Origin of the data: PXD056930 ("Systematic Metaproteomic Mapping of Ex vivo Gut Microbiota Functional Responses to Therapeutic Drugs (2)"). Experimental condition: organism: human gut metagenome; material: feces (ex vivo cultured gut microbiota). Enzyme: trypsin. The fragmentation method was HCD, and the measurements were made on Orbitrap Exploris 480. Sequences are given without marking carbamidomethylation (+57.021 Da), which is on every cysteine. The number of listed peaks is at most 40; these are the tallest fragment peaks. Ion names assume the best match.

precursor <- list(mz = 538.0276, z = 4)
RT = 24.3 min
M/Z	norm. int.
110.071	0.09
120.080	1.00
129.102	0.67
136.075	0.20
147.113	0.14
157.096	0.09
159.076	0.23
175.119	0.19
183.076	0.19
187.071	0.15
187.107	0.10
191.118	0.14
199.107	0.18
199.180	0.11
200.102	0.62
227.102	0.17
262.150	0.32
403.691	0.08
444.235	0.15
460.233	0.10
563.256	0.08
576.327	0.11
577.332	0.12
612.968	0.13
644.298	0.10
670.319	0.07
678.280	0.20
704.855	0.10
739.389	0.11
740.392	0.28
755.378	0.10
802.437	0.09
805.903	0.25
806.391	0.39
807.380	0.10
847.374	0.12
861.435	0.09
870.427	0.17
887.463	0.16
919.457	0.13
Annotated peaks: 175.119: y1 +R | 802.437: y6 | 704.855: y11++ | 755.378: y12++ +T | 805.903: y13++ +T | 870.427: y14++ +E | 612.968: y15+++ +P | 200.102: b2 +AQ | 183.076: b2-NH3 | 120.080: imm(F)
Sequence: AQIPETTSEFDKEKLQER
Match probability: 90%
Modified residues: none
Formula: C92H149N25O34
Precursor mass error: +5.3 ppm
Neutral mass: 2148.081 Da